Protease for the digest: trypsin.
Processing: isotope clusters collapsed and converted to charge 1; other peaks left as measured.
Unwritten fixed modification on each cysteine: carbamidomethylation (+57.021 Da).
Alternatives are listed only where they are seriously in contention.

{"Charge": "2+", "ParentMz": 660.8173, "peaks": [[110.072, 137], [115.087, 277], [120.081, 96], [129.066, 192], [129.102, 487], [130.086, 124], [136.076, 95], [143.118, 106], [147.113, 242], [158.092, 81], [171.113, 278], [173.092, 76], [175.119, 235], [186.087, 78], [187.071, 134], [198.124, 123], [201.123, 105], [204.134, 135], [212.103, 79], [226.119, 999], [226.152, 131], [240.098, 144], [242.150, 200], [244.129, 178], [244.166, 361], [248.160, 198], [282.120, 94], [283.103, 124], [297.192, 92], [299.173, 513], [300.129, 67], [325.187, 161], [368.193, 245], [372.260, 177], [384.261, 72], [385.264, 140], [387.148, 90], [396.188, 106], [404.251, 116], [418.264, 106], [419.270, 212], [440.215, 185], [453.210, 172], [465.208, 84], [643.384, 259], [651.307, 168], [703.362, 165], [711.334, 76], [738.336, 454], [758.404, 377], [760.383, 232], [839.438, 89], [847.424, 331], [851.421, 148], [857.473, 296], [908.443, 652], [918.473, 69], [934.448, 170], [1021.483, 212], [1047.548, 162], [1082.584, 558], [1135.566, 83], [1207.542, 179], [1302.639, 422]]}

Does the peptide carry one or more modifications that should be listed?
No modification to report.

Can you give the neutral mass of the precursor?
1319.620 Da, i.e. (m/z − 1.00728) × 2.

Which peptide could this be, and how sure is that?
IGESSSGPSDSLGK
Probability correct: 99%
Other contenders: none found

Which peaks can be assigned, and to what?
129.102: y1-H2O, 130.086: y1-NH3, 143.118: a2, 147.113: y1, 171.113: b2, 204.134: y2, 404.251: y4, 703.362: y7, 760.383: y8, 847.424: y9, 934.448: y10, 1021.483: y11, 1207.542: y13

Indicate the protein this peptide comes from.
Trithorax group protein osa isoform X2 (LOC118277936, A0A9R0DGY5, Spodoptera frugiperda), residues 601 to 614.